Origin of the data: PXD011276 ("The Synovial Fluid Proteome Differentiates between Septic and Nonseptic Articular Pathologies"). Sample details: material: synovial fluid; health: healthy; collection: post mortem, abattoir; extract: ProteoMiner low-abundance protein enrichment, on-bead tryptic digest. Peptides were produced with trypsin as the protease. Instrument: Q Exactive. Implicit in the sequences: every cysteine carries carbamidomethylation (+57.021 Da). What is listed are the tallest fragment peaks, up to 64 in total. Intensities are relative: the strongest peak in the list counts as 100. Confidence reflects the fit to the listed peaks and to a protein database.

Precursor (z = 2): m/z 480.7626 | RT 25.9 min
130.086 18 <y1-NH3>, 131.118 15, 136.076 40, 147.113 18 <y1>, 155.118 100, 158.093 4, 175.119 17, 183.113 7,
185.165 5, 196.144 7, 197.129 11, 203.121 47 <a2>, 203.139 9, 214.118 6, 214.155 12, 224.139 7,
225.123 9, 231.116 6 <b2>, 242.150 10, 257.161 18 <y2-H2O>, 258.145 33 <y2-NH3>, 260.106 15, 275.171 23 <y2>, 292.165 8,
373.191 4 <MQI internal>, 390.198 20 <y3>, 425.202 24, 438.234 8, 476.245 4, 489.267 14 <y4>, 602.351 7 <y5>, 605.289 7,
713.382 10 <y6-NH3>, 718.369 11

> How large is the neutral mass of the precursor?
959.511 Da, found by subtracting 1.00728 from the m/z and multiplying the difference by 2.

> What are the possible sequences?
VMQIVDQK, 99%